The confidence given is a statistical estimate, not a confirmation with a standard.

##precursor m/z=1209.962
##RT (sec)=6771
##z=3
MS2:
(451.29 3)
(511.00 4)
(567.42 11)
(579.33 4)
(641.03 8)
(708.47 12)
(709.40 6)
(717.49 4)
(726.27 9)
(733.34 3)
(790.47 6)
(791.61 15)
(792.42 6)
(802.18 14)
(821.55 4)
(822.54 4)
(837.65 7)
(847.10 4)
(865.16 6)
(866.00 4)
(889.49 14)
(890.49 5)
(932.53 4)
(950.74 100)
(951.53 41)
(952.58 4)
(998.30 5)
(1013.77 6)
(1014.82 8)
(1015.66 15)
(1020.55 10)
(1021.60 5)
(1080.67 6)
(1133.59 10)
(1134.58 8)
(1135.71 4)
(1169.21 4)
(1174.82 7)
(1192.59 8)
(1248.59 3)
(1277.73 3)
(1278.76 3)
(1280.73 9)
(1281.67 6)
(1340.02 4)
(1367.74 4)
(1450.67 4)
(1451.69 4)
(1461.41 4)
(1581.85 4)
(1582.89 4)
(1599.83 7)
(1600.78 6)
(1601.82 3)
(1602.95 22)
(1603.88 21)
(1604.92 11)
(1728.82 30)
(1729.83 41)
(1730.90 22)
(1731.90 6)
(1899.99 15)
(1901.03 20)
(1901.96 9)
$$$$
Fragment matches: 451.29 (y1 +K(tmtpro)), 579.33 (y2 +Q), 708.47 (y3 +E), 821.55 (y4 +I), 1277.73 (y8), 1602.95 (y11 +PDL), 802.18 (y11²⁺), 837.65 (y12²⁺ +A), 1899.99 (y14 +PE), 950.74 (y14²⁺), 1014.82 (y15²⁺ +E), 1080.67 (y16²⁺ +M), 1174.82 (y18²⁺ +ST), 733.34 (b4), 790.47 (b5 +G), 889.49 (b6 +V), 1020.55 (b7 +M), 1133.59 (b8 +I), 567.42 (b8²⁺), 1280.73 (b9 +F), 641.03 (b9²⁺), 1367.74 (b10 +S), 1599.83 (b12 +TM), 1728.82 (b13 +E), 865.16 (b13²⁺), 932.53 (y5-H2O), 1581.85 (b12-H2O), 709.40 (y3 isotope), 890.49 (b6 isotope), 1021.60 (b7 isotope), 1134.58 (b8 isotope), 1278.76 (y8 isotope), 1281.67 (b9 isotope), 1582.89 (b12-H2O isotope), 1600.78 (b12 isotope), 1603.88 (y11 isotope), 1901.03 (y14 isotope)
Candidates, best first:
- (tmtpro)-DELAGVMIFSTMEPEAPDLDLVEIEQK(tmtpro) (prob. 99%)
Mods: a TMTpro tag on the N-terminus and a TMTpro tag on K27
Calculated monoisotopic mass: 3626.8596 Da
Share of listed intensity explained: 63%
Backbone bonds with an ion: 17 of 26
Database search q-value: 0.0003
Protein: Sorting nexin-9 (SNX9, Q9Y5X1)
Observed mass: 3626.864 Da

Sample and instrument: The sample comes from Homo sapiens. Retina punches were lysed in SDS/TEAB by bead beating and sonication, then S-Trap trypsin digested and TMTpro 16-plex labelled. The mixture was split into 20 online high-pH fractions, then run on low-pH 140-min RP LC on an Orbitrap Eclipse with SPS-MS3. Sample details: material: retina (macular punch inferior to fovea); mixed in multiplex: post-mortem interval 12 h and 18 h, 7 donors; fraction: high pH fraction 25% acetonitrile. The protein sample was treated with trypsin for digestion. Spectra were recorded on Orbitrap Eclipse using CID fragmentation. Low-resolution MS/MS; allow 0.5 m/z on fragment masses.